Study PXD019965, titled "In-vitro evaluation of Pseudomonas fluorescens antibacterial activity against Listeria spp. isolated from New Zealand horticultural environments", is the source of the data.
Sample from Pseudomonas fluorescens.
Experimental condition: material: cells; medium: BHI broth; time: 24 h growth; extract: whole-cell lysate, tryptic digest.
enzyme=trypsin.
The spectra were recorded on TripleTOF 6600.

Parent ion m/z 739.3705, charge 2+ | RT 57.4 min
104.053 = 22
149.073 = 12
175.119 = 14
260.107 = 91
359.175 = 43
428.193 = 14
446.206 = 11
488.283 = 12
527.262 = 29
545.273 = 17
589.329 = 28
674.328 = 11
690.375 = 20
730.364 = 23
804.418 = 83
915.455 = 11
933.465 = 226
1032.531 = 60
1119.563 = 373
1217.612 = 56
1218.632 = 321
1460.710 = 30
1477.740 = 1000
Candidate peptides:
#1 MQVSVENTTALER, probability 50%
#2 MQVSVENTTAIER, probability 50%
Assignments under the best match:
imm. M 104.053
y1+ 175.119
b2+ 260.107
b3+ 359.175
b4-H2O+ 428.193
b4+ 446.206
y4+ 488.283
b5-H2O+ 527.262
b5+ 545.273
y5+ 589.329
y6+ 690.375
precursor-H2O++ 730.364
y7+ 804.418
y8-H2O+ 915.455
y8+ 933.465
y9+ 1032.531
y10+ 1119.563
y11+ 1218.632
precursor+ 1477.740